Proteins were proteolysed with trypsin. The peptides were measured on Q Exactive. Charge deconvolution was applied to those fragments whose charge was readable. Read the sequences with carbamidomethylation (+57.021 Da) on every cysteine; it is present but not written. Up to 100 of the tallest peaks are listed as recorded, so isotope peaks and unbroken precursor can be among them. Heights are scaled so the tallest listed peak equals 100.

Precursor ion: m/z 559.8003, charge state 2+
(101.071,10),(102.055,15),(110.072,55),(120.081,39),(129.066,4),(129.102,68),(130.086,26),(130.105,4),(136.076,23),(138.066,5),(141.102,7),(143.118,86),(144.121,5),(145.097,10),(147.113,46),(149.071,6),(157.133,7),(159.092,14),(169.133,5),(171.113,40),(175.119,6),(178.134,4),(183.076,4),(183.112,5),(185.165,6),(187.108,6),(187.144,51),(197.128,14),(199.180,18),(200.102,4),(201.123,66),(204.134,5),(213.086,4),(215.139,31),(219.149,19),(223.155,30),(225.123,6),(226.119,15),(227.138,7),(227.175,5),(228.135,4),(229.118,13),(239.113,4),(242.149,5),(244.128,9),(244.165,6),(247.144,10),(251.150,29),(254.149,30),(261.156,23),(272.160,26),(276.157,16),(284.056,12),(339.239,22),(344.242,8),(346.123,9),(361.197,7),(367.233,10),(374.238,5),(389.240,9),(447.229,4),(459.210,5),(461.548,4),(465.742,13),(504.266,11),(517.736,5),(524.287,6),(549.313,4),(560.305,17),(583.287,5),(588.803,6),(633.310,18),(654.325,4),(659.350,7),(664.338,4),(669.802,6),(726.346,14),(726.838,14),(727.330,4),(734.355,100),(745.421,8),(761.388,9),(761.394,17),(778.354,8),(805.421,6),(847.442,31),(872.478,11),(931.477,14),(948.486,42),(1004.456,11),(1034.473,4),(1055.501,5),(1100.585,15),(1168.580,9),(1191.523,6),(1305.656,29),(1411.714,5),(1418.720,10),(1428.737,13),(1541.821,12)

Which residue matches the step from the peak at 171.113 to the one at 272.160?
gap=101.047; residue=threonine (T); residue mass=101.048

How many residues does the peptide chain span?
Residues: 10.

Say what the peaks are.
  147.11 y1+ +K
  276.16 y2+ +E
  389.24 y3+ +L
  504.27 y4+ +D
  633.31 y5+ +E
  734.36 y6+ +T
  847.44 y7+ +L
  948.49 y8+ +T
  171.11 b2+ +GL
  272.16 b3+ +T
  129.10 y1-H2O+
  130.09 y1-NH3+
  465.74 y8-H2O++
  254.15 b3-H2O+
  367.23 b4-H2O+
  143.12 a2+
  244.17 a3+
  346.12 internal TED
  459.21 internal LTED
  102.06 imm. E
  130.11 y1-H2O+ isotope
  144.12 a2+ isotope

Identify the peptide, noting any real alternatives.
- GLTLTEDLEK: 0.99

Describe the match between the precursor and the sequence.
The calculated m/z equals 559.8006; accordingly, the error equals -0.6 ppm.

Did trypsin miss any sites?
Zero.

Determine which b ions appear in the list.
b2 and b3.